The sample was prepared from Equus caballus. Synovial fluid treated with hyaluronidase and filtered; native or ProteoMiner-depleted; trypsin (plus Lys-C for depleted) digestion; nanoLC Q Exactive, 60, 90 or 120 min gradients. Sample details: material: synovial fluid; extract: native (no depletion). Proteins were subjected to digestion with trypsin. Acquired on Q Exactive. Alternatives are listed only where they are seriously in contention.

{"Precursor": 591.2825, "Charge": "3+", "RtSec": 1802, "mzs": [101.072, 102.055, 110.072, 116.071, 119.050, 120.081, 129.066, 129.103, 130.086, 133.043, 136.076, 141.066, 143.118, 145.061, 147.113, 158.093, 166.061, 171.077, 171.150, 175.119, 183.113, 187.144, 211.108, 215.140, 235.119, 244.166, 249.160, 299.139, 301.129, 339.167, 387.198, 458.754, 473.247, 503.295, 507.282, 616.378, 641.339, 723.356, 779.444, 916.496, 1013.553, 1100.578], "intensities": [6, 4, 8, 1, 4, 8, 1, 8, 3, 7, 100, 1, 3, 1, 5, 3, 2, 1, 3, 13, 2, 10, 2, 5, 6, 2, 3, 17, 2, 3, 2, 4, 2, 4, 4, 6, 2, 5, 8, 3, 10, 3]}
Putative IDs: {"YYGGAC(cam)SPHYILNTR": "confident"}
Modifications: carbamidomethylation on C6; Elemental formula: C79H114N22O23S; Mass error: +6.1 ppm; Share of listed intensity explained: 73%; Cleavages seen: 8 of 14; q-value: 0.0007; Protein match: Complement component C8 beta chain (C8B, A0A3Q2LBD1); Order not fixed by the main ion series: G3-C6, L12-T14
Fragment annotation: 101.072 internal GA-CO, 110.072 imm H, 129.066 internal GA, 133.043 imm C(cam), 136.076 imm Y, 158.093 y1-NH3, 175.119 y1, 235.119 internal PH, 299.139 a2, 301.129 internal HY, 458.754 y7 2+, 503.295 y4, 507.282 y8 2+, 616.378 y5, 723.356 y13 2+, 779.444 y6, 916.496 y7, 1013.553 y8, 1100.578 y9